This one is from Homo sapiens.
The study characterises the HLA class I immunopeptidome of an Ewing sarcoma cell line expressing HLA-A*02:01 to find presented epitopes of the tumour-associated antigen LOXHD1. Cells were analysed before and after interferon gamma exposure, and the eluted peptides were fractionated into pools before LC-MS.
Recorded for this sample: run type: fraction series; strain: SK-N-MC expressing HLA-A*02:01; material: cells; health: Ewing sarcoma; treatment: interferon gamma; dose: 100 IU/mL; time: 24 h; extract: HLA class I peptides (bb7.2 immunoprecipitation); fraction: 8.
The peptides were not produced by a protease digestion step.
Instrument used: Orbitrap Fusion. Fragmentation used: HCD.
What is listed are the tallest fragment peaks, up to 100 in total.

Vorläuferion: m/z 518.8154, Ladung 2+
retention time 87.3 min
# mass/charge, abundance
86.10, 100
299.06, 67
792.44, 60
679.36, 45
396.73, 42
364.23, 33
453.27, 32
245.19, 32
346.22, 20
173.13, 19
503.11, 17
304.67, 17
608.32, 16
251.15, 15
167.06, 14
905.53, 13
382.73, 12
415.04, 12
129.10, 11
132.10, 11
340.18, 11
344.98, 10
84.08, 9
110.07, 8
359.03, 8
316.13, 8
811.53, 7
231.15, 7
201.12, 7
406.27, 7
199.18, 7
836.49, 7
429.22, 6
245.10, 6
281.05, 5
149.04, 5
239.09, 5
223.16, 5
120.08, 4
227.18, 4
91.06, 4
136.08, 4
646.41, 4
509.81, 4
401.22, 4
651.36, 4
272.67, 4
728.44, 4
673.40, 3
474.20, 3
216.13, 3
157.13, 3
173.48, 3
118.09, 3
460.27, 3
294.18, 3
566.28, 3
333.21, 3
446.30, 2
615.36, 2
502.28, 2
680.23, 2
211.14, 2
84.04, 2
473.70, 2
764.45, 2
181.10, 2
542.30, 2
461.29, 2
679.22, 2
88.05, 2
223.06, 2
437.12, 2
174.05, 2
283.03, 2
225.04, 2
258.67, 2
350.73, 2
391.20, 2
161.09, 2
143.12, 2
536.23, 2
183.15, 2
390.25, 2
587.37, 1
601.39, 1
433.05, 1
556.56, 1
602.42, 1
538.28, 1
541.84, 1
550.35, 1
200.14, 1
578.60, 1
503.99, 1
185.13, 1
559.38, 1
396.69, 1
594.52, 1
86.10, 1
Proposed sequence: HLIPM[Oxidation]AILL (confidence 0.99)
Formula: C49H85N11O11S; Precursor mass error: +1.1 ppm; Backbone bonds with an ion: 7 of 8; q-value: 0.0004; Measured neutral mass: 1035.616 Da; Stretches of unproven order: H1-L2
Identified fragments: 132.10 y1, 245.19 y2, 673.40 y6, 251.15 b2, 364.23 b3, 461.29 b4, 231.15 b4 2+, 608.32 b5, 304.67 b5 2+, 679.36 b6, 340.18 b6 2+, 792.44 b7, 396.73 b7 2+, 905.53 b8, 453.27 b8 2+, 227.18 y2-H2O, 346.22 b3-H2O, 615.36 b6-CH4SO, 728.44 b7-CH4SO, 223.16 a2, 651.36 a6, 764.45 a7, 509.81 precursor-H2O 2+, 157.13 AI-CO internal, 183.15 IP-CO internal, 185.13 AI internal, 211.14 IP internal, 245.10 PM[Oxidation] internal, 316.13 PM[Oxidation]A internal, 429.22 IPM[Oxidation]A internal, 542.30 PM[Oxidation]AIL internal, 86.10 immonium L/I, 110.07 immonium H